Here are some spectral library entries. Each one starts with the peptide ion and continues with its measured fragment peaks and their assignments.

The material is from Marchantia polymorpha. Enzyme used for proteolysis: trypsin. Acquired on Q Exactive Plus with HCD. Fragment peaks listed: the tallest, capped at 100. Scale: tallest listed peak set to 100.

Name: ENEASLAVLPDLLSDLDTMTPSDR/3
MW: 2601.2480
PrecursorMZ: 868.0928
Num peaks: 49
100.931 14
101.265 15
117.113 14
117.838 13
118.534 15
120.080 32
132.720 13
140.985 20
141.228 19
170.582 18
170.740 15
170.905 17
171.064 17
175.117 33 y1
186.182 15
210.558 18
210.577 16
211.019 18
213.086 18 internal-PD
230.076 13
244.093 20 b2
259.330 17
266.684 15
267.086 13
326.168 27 internal-LPD
343.159 17
373.135 16 b3
439.255 17 internal-LPDL
473.534 18
473.767 19
474.229 100 y4
575.275 56 y5
681.700 15
683.826 16
706.317 17 y6
715.299 18
796.375 20 b8-18
797.360 31 b8-17
807.358 30 y7
814.380 23 b8
838.390 19 y15^2+
876.349 16
922.390 23 y8
1065.480 20
1076.466 19
1150.505 29 y10
1237.520 59 y11
1675.732 28
1887.341 19
Confidence in the match: very high